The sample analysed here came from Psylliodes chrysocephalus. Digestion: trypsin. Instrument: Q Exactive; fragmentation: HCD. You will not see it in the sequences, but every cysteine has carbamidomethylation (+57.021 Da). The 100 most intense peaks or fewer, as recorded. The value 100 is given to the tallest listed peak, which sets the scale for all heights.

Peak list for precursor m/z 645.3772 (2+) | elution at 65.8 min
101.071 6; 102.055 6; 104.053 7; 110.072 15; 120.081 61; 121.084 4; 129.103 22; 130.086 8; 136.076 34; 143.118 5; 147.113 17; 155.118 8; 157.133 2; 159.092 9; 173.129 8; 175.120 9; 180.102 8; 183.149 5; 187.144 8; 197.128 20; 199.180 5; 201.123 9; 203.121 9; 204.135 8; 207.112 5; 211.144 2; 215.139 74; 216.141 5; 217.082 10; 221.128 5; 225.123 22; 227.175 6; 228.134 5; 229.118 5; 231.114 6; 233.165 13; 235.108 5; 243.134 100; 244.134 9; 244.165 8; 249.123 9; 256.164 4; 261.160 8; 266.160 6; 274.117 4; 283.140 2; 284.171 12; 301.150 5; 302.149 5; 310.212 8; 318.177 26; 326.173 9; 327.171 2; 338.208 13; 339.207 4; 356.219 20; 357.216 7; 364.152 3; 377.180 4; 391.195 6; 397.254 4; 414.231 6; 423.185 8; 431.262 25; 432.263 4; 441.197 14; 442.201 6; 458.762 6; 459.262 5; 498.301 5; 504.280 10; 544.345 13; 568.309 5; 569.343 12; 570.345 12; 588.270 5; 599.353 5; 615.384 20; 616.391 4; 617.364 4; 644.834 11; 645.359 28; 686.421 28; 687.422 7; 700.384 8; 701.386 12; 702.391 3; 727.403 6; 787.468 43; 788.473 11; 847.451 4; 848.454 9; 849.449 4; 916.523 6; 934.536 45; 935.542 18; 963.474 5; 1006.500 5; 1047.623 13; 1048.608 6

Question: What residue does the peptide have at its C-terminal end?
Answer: Residue: lysine (K).

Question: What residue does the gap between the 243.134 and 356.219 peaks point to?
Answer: Gap of 113.085 observed, consistent with residue mass 113.084 for leucine or isoleucine (L/I).

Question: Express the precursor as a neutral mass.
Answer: 1288.740 Da. Working: subtract the proton mass 1.00728 from the m/z, then multiply by 2.

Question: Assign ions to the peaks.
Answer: 147.113 is y1, 204.135 is y2, 318.177 is y3, 431.262 is y4, 544.345 is y5, 615.384 is y6, 686.421 is y7, 787.468 is y8, 934.536 is y9, 1047.623 is y10, 243.134 is b2, 356.219 is b3, 129.103 is y1-H2O, 130.086 is y1-NH3, 301.150 is y3-NH3, 916.523 is y9-H2O, 225.123 is b2-H2O, 338.208 is b3-H2O, 102.055 is a1, 215.139 is a2, 199.180 is int LI-CO, 221.128 is int FT-CO, 227.175 is int LI, 228.134 is int LN, 231.114 is int FT-H2O, 233.165 is int IF-CO, 249.123 is int FT, 256.164 is int AAI, 261.160 is int IF, 357.216 is int TAAI, 120.081 is Imm-F, 121.084 is Imm-F isotope, 216.141 is a2 isotope, 432.263 is y4 isotope, 616.391 is y6 isotope, 687.422 is y7 isotope, 788.473 is y8 isotope, 935.542 is y9 isotope

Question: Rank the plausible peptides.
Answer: ELIFTAAILNGK
How sure: 0.99
Next best: n/a

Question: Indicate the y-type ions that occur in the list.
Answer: y1, y2, y3, y4, y5, y6, y7, y8, y9 and y10.

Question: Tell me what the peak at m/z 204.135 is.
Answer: Identity of m/z 204.135: y2 - the last 2 residues (GK), charge 1+.

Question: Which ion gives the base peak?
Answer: For m/z 243.134, the assignment is b2: the first 2 residues (EL), charge 1+.

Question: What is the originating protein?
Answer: Methylglutaconyl-CoA hydratase (PSYICH_LOCUS5889, A0A9P0CMJ8), residues 182 to 193.